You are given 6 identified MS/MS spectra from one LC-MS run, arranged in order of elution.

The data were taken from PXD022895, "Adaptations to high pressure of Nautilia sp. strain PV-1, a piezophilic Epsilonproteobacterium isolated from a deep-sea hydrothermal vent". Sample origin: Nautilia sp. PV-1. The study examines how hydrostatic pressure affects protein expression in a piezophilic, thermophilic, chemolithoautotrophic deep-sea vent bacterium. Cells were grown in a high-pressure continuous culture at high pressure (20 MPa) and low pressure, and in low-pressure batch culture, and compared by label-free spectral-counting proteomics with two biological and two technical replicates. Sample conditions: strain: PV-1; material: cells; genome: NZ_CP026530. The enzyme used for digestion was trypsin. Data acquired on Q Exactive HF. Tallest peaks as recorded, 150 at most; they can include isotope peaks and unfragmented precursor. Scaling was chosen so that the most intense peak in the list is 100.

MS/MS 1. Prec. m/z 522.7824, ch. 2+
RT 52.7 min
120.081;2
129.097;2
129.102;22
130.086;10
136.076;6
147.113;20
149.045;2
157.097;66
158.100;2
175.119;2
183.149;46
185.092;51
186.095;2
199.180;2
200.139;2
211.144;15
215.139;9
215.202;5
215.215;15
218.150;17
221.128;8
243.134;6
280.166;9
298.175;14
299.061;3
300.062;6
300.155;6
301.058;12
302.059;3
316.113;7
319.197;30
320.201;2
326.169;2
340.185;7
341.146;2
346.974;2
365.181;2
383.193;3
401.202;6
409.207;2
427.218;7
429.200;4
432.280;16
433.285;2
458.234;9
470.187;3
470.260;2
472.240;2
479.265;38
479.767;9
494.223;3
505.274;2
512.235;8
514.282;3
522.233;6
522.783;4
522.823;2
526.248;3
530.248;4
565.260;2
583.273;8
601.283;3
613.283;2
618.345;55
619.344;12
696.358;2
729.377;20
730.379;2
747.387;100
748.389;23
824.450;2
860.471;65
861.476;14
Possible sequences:
1. SPIEGEITAK (confidence 0.99)
Theoretical neutral mass: 1043.5499 Da
Backbone bonds with an ion: 8 of 9
Stretches of unproven order: G5-E6
Identified fragments: 747.387 [y7], 157.097 [a2], 860.471 [y8], 618.345 [y6], 185.092 [b2], 183.149 [int PI-CO], 479.265 [y9^2+], 319.197 [y3], 748.389 [y7 isotope], 129.102 [y1-H2O], 729.377 [y7-H2O], 147.113 [y1], 218.150 [y2], 432.280 [y4], 211.144 [int PI], 861.476 [y8 isotope], 298.175 [b3], 619.344 [y6 isotope], 130.086 [y1-NH3], 280.166 [b3-H2O], 215.139 [int IT], 479.767 [y9^2+ isotope], 340.185 [int PIE], 316.113 [int EGE], 427.218 [b4], 243.134 [int IE], 401.202 [int GEIT], 300.155 [int IEG], 522.783 [precursor^2+], 429.200 [int IEGE], 526.248 [int PIEGE], 613.283 [b6], 730.379 [y7-H2O isotope], 186.095 [b2 isotope], 200.139 [y2-H2O], 470.260 [y9-H2O^2+], 158.100 [a2 isotope], 320.201 [y3 isotope], 409.207 [b4-H2O], 433.285 [y4 isotope]

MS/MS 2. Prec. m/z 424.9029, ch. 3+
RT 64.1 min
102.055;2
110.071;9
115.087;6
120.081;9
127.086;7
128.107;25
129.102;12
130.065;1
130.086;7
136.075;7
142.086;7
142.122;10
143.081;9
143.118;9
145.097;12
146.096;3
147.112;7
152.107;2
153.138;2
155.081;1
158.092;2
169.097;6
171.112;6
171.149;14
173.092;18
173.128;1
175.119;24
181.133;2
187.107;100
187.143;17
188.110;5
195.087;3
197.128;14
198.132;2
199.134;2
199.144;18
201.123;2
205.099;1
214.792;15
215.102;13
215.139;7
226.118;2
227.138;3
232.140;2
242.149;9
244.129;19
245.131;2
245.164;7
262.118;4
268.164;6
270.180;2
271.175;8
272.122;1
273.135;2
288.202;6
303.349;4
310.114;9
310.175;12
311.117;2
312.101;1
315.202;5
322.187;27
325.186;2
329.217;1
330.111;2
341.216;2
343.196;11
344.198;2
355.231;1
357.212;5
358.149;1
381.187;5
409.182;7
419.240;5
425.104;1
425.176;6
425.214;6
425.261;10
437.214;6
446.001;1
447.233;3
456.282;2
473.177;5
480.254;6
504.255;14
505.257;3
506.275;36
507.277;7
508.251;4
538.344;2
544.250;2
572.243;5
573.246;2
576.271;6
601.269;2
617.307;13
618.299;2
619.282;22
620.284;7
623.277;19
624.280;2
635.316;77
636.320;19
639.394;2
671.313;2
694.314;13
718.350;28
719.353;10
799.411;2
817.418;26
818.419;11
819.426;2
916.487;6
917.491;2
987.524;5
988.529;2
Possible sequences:
1. ITAAVVVDGHYK (confidence 0.99)
Theoretical neutral mass: 1271.6874 Da
Backbone bonds with an ion: 10 of 11
Stretches of unproven order: I1-T2
Identified fragments: 718.350 [y6], 817.418 [y7], 619.282 [y5], 244.129 [int TAA], 187.143 [a2], 197.128 [b2-H2O], 504.255 [y4], 129.102 [y1-H2O], 310.175 [y2], 818.419 [y7 isotope], 343.196 [int TAAV], 719.353 [y6 isotope], 310.114 [int DGH], 242.149 [int AAV], 110.071 [imm. H], 147.112 [y1], 620.284 [y5 isotope], 215.139 [b2], 130.086 [y1-NH3], 136.075 [imm. Y], 409.182 [int VDGH], 916.487 [y8], 268.164 [b3-H2O], 987.524 [y9], 357.212 [b4], 473.177 [int DGHY], 447.233 [y3], 505.257 [y4 isotope], 456.282 [b5], 245.131 [int TAA isotope], 988.529 [y9 isotope], 341.216 [int AAVV], 799.411 [y7-H2O], 819.426 [y7 2nd isotope], 198.132 [b2-H2O isotope], 226.118 [int TAA-H2O], 917.491 [y8 isotope], 344.198 [int TAAV isotope], 601.269 [y5-H2O], 270.180 [int AVV], 311.117 [int DGH isotope], 329.217 [a4], 358.149 [int GHY], 272.122 [int VDG]

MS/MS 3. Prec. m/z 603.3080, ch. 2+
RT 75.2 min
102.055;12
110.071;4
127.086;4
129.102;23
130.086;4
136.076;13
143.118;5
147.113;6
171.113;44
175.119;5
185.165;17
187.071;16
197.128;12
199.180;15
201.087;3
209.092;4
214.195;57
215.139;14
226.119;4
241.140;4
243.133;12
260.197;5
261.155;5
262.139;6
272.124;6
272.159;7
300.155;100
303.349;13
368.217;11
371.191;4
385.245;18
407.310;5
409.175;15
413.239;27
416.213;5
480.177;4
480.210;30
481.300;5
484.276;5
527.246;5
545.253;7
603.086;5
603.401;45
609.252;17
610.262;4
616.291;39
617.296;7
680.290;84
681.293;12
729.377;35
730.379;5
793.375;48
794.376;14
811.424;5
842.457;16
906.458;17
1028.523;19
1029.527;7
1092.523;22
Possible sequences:
1. IGELIAEAM(ox)DK (confidence 0.99)
Theoretical neutral mass: 1204.6009 Da
Backbone bonds with an ion: 10 of 10
Stretches of unproven order: none
Identified fragments: 300.155 [b3], 680.290 [y6], 793.375 [y7], 171.113 [b2], 616.291 [y6-CH4SO], 729.377 [y7-CH4SO], 480.210 [y4], 413.239 [b4], 129.102 [y1-H2O], 1092.523 [y10], 1028.523 [y10-CH4SO], 385.245 [a4], 906.458 [y8], 609.252 [y5], 842.457 [y8-CH4SO], 187.071 [int GE], 409.175 [y3], 794.376 [y7 isotope], 215.139 [int EL-CO], 681.293 [y6 isotope], 102.055 [imm. E], 243.133 [int EL], 617.296 [y6-CH4SO isotope], 272.159 [a3], 545.253 [y5-CH4SO], 1029.527 [y10-CH4SO isotope], 272.124 [int AEA], 147.113 [y1], 262.139 [y2], 416.213 [y4-CH4SO], 730.379 [y7-CH4SO isotope], 143.118 [a2], 130.086 [y1-NH3], 201.087 [int AE]

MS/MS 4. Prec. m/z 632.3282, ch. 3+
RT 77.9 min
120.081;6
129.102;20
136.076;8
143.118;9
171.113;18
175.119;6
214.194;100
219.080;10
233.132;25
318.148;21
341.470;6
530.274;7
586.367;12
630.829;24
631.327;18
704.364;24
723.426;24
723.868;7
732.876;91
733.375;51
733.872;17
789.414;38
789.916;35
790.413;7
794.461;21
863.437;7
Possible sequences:
1. VAM(ox)IGFGSQGHAHALNLR (confidence 0.90)
Theoretical neutral mass: 1893.9632 Da
Backbone bonds with an ion: 8 of 17
Stretches of unproven order: V1-A2, F6-H11, A14-L17
Identified fragments: 732.876 [y14^2+], 733.375 [y14^2+ isotope], 789.414 [y15^2+], 789.916 [y15^2+ isotope], 704.364 [y13^2+], 723.426 [y6], 318.148 [b3], 794.461 [y7], 171.113 [b2], 733.872 [y14^2+ 2nd isotope], 586.367 [y5], 219.080 [int AM(ox)], 143.118 [a2], 790.413 [y15^2+ 2nd isotope], 723.868 [y14-H2O^2+], 175.119 [y1], 120.081 [imm. F]

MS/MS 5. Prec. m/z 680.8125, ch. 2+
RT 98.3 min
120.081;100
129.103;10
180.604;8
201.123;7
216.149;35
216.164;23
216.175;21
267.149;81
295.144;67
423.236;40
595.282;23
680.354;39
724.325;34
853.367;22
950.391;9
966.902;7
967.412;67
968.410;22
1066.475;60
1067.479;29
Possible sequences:
1. FFVNEEGDTFR (confidence 0.99)
Theoretical neutral mass: 1359.6095 Da
Backbone bonds with an ion: 6 of 10
Stretches of unproven order: G7-D8, T9-R11
Identified fragments: 120.081 [imm. F], 267.149 [a2], 967.412 [y8], 295.144 [b2], 1066.475 [y9], 423.236 [y3], 724.325 [y6], 1067.479 [y9 isotope], 595.282 [y5], 968.410 [y8 isotope], 853.367 [y7], 950.391 [y8-NH3]

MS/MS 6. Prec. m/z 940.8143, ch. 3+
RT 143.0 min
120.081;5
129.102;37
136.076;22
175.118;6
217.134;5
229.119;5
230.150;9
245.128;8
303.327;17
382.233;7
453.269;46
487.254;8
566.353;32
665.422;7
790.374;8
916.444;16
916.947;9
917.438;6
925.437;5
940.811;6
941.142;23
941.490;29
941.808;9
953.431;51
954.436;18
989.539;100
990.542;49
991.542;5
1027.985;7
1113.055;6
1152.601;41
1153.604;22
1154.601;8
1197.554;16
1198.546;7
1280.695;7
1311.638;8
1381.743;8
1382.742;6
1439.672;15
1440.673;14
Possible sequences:
1. RFEDELYPFIETKYPQIFESIR (confidence 0.90)
Theoretical neutral mass: 2819.4170 Da
Backbone bonds with an ion: 8 of 21
Stretches of unproven order: R1-L6, P8-F9, I10-E11, P15-I21
Identified fragments: 989.539 [y8], 953.431 [b7], 990.542 [y8 isotope], 1152.601 [y9], 1153.604 [y9 isotope], 136.076 [imm. Y], 954.436 [b7 isotope], 916.444 [b14^2+], 1197.554 [b9], 1439.672 [b11], 1440.673 [b11 isotope], 916.947 [b14^2+ isotope], 230.150 [int TK], 1381.743 [y11], 1154.601 [y9 2nd isotope], 245.128 [int PF], 790.374 [b6], 487.254 [y4-NH3], 1280.695 [y10], 175.118 [y1], 940.811 [precursor^3+], 1382.742 [y11 isotope], 925.437 [a7], 217.134 [int PF-CO], 120.081 [imm. F], 991.542 [y8 2nd isotope]